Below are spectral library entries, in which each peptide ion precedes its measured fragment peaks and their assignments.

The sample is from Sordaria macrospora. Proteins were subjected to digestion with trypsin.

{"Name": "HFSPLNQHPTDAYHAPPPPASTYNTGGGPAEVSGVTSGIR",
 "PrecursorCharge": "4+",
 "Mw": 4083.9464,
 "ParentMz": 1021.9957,
 "peak_list": {"285.116": 8,"298.140": [7, "int(PAE)"],"432.259": [7, "y4"],"460.255": [7, "int(PPPPA)"],"533.304": [22, "y5"],"689.394": [25, "y7"],"776.425": [62, "y8"],"824.391": 10,"875.495": [53, "y9"],"925.442": 9,"961.463": [16, "b8"],"1004.537": [33, "y10"],"1075.570": [10, "y11"],"1172.630": [74, "y12"],"1174.058": [9, "b22-NH3++"],"1174.599": 9,"1229.648": [25, "y13"],"1274.587": [8, "b11"],"1286.672": [28, "y14"],"1343.688": [50, "y15"],"1345.668": 9,"1444.736": [20, "y16"],"1457.693": 8,"1508.671": 8,"1558.779": [17, "y17"],"1617.769": 7,"1645.747": [18, "b14"],"1688.793": [7, "a15"],"1716.784": [100, "b15"],"1813.825": [15, "b16"],"1910.892": [10, "b17"],"2176.036": [22, "b20"],"2245.044": [11, "b21-H2O"],"2346.121": [21, "b22-H2O"],"2351.159": [12, "y25-H2O"],"2364.104": [8, "b22"],"2369.169": [11, "y25"],"2527.166": [16, "b23"],"2641.207": [15, "b24"],"2914.293": 13}}
Confidence in the match: 0.99

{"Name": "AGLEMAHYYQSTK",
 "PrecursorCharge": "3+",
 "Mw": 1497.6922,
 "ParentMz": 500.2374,
 "peak_list": {"110.071": [32, "imm. H"],"129.066": [35, "b2"],"129.102": [32, "y1-H2O"],"130.086": [22, "y1-NH3"],"136.075": [11, "imm. Y"],"143.118": [54, "int(GL-CO)"],"147.112": [30, "y1"],"171.112": [33, "int(GL)"],"196.877": 11,"209.103": [17, "int(AH)"],"215.138": [15, "int(LE-CO)"],"233.094": 16,"242.149": [8, "b3"],"243.133": [26, "int(LE)"],"248.160": [24, "y2"],"300.155": [21, "int(GLE)"],"335.192": [30, "y3"],"340.143": [14, "int(MAH)"],"423.179": 7,"451.174": 8,"463.249": [12, "y4"],"463.721": [55, "y7++"],"564.761": [40, "y9++"],"611.289": 10,"620.277": [67, "y10-H2O++"],"620.771": [12, "y10-NH3++"],"626.312": [50, "y5"],"632.250": 9,"639.291": 12,"685.826": [24, "y11++"],"714.335": [53, "y12++"],"789.376": [100, "y6"],"794.315": 7,"802.350": 11,"908.405": 9,"926.431": [74, "y7"],"997.475": [57, "y8"],"1093.458": 10,"1128.510": [18, "y9"],"1257.550": [93, "y10"]}}
Confidence in the match: 0.99

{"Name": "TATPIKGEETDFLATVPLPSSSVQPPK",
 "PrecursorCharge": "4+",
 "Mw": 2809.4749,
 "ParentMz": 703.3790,
 "peak_list": {"211.144": [11, "int(PI)"],"228.134": [2, "int(VQ)"],"242.150": 3,"244.166": [4, "y2"],"268.166": 6,"274.139": [5, "b3"],"341.218": [25, "y3"],"452.249": [3, "y4-NH3"],"469.277": [2, "y4"],"581.264": 2,"586.285": [9, "int(PSSSVQ)"],"655.373": [3, "y6"],"675.343": 10,"742.409": [9, "y7"],"796.417": 4,"829.447": [13, "y8"],"834.958": 2,"843.432": 15,"870.419": 5,"890.478": 2,"908.485": [4, "y9-H2O"],"926.491": [100, "y9"],"934.502": 7,"1003.544": 4,"1017.491": 6,"1039.566": [3, "y10"],"1118.537": 5,"1125.536": [13, "b11-H2O"],"1136.626": [47, "y11"],"1143.552": [28, "b11"],"1262.617": [4, "a12"],"1272.598": [12, "b12-H2O"],"1284.628": 4,"1290.616": [29, "b12"],"1367.671": 2,"1385.689": [14, "b13-H2O"],"1456.736": [3, "b14-H2O"],"1474.734": [2, "b14"],"1539.761": 8,"1557.758": [7, "b15-H2O"]}}
Confidence in the match: 0.99

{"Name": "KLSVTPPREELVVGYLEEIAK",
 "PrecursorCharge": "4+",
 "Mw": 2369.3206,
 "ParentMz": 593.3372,
 "peak_list": {"193.097": [17, "int(GY-CO)"],"215.139": [4, "int(EL-CO)"],"218.150": [14, "y2"],"221.090": [4, "int(GY)"],"242.185": [6, "b2"],"243.133": [8, "int(EL)"],"249.160": 6,"259.093": [6, "int(EE)"],"331.233": [10, "y3"],"354.164": [4, "int(EEL-H2O)"],"372.175": [11, "int(EEL)"],"428.284": [3, "b4"],"460.276": [17, "y4"],"529.331": [5, "b5"],"571.305": [6, "y5-H2O"],"589.318": [56, "y5"],"661.899": 5,"675.895": 3,"702.403": [55, "y6"],"722.378": [7, "int(PPREEL)"],"821.452": 14,"822.442": 5,"865.471": [25, "y7"],"922.489": [100, "y8"],"977.542": 3,"1009.529": 9,"1021.556": [19, "y9"],"1080.604": 4,"1108.586": 11,"1122.611": 4,"1137.622": [23, "b10"],"1222.689": 3,"1222.711": [14, "a11"],"1250.703": [75, "b11"],"1264.672": 3,"1265.689": 4,"1321.786": [16, "a12"],"1349.765": [71, "b12"],"1448.837": [6, "b13"],"1505.866": [21, "b14"]}}
Confidence in the match: 0.99

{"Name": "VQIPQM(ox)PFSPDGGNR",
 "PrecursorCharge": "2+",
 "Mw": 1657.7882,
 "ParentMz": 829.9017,
 "peak_list": {"117.103": 6,"198.124": [3, "int(PQ-CO)"],"211.108": [12, "b2-NH3"],"226.119": [24, "int(PQ)"],"228.134": [88, "b2"],"301.788": 2,"309.155": 4,"341.218": [11, "b3"],"373.154": [35, "int(PQM(ox))"],"403.205": [24, "y4"],"486.238": [2, "int(IPQM(ox))"],"547.238": [5, "y10++"],"587.341": 3,"600.281": 3,"602.262": [4, "y11-H2O++"],"615.284": [18, "y6"],"617.276": [2, "int(PQM(ox)PF)"],"627.796": [14, "y12-CH4SO++"],"642.277": 4,"651.282": [3, "y12-NH3++"],"659.796": [45, "y12++"],"684.335": [5, "y13-CH4SO++"],"702.317": [13, "y7"],"704.302": [2, "int(PQM(ox)PFS)"],"713.359": [3, "b6"],"716.337": [11, "y13++"],"797.908": 4,"849.382": [4, "y8"],"916.381": 4,"928.414": 2,"946.439": [100, "y9"],"1029.468": [14, "y10-CH4SO"],"1093.472": [20, "y10"],"1157.528": [3, "y11-CH4SO"],"1221.523": [3, "y11"],"1254.588": [58, "y12-CH4SO"],"1318.584": [53, "y12"],"1319.567": 3,"1367.677": [5, "y13-CH4SO"],"1431.663": [5, "y13"]}}
Confidence in the match: 0.99